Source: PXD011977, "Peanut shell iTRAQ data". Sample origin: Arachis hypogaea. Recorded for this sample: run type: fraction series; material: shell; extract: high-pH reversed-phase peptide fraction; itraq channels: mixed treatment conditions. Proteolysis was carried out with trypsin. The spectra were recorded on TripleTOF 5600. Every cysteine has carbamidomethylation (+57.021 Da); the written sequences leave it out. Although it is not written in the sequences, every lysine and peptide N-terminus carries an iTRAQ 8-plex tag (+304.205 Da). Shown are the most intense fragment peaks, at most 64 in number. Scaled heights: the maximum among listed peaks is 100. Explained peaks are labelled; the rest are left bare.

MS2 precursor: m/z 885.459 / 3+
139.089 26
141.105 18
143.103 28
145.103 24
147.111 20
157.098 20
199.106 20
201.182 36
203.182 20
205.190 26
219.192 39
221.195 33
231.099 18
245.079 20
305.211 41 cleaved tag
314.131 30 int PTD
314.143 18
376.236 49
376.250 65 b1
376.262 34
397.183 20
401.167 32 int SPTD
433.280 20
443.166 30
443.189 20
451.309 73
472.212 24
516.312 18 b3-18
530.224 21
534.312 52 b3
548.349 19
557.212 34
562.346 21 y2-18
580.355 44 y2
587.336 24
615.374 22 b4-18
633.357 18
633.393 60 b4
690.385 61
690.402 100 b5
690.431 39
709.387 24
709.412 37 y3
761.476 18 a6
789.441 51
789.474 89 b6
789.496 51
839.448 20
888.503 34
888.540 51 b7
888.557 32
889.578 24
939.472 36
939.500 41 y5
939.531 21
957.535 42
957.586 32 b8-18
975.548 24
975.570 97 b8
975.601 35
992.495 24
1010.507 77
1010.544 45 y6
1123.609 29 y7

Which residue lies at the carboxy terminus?
K, lysine.

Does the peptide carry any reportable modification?
The answer is no.

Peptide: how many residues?
Number of residues: 20.

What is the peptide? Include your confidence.
1) AGTVGVVSPTDENIATEEEK, probability 99%